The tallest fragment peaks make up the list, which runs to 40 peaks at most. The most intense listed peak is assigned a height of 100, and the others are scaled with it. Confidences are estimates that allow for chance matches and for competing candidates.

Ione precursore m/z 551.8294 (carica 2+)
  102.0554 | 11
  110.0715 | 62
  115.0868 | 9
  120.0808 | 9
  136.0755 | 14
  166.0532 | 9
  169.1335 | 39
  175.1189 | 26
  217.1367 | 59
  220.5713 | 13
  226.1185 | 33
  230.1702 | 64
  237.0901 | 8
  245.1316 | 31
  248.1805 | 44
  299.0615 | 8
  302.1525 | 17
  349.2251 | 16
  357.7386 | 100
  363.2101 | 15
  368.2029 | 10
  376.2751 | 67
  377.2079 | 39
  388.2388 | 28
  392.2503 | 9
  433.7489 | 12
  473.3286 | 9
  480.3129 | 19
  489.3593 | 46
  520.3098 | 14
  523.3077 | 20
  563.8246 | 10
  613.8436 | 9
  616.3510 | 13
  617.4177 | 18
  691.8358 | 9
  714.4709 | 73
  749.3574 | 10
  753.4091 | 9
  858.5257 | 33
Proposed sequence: IMGSPQLK[TMT6plex]
Confidence: 99%
Mods: a TMT 6/10/11-plex tag on K8
Elemental formula: C46[13C]4H88N11[15N]O13S
Theoretical neutral mass: 1101.6419 Da
Precursor mass error: +2.1 ppm
Matched intensity: 54%
Cleavages seen: 6 of 7
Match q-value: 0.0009
Protein match: NYN domain-containing protein (DQK91_09150, A0A6P1ZKG8)
Protein positions: 81-88
Order taken from the database: I1-M2
Assigned peaks:
217.14 a2
226.12 int PQ
230.17 cleaved tag
245.13 b2
302.15 b3
349.23 y4-NH3^2+
357.74 y4^2+
376.28 y1
392.25 y5-H2O^2+
489.36 y2
617.42 y3
714.47 y4
858.53 y6

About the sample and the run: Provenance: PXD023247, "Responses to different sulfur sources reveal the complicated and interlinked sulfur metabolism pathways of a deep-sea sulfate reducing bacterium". The sample comes from Oceanidesulfovibrio marinus. Sample conditions: run type: fraction series; strain: CS1; material: cells. The digest was prepared with trypsin. Instrument: Q Exactive Plus, HCD.